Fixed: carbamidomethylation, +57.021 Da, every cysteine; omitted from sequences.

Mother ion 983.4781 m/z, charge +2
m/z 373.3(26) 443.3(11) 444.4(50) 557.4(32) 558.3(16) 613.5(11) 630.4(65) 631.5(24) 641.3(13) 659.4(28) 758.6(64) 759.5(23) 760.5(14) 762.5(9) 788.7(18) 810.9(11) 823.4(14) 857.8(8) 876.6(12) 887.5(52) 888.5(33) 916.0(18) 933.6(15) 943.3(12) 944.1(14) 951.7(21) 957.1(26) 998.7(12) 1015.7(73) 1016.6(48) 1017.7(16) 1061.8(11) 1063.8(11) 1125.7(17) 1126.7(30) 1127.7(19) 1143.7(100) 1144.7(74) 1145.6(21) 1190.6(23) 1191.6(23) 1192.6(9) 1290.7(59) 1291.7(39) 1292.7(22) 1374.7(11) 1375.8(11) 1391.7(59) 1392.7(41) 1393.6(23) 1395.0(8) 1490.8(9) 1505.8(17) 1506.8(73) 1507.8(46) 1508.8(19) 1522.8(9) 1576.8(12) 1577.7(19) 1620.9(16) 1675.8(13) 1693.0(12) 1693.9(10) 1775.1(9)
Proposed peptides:
#1 QSMLDTFQQEQWAVVR [firm, 99%]
Modifications: none | Mass error: +0.1 ppm | Protein match: IQ domain-containing protein F1 (Iqcf1, Q9D9K8) | Species: Mus musculus | Observed mass: 1964.942 Da
Fragment matches: y3 373.3, b4-NH3 443.3, y4 444.4, b5-H2O 557.4, y5 630.4, y5 iso1 631.5, b6-NH3 659.4, y6 758.6, y6 iso1 759.5, b7 823.4, y7 887.5, y7 iso1 888.5, b8-H2O 933.6, y8 1015.7, y8 iso1 1016.6, y9-H2O 1125.7, y9 1143.7, y9 iso1 1144.7, b10-H2O 1190.6, y10 1290.7, y10 iso1 1291.7, y11 1391.7, y11 iso1 1392.7, b12-NH3 1505.8, y12 1506.8, y12 iso1 1507.8, b12 1522.8, b13-NH3 1576.8, b14-NH3 1675.8, b14 1693.0, b14 iso1 1693.9

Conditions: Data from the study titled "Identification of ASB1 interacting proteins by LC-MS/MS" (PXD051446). organism=Mus musculus. Conditions of this sample: material: testis; treatment: anti-ASB1 immunoprecipitation; extract: immunoprecipitate, in-gel tryptic digest. Digested with trypsin. For these measurements the instrument was LTQ Orbitrap Velos. Fragment m/z values are accurate only to about 0.5.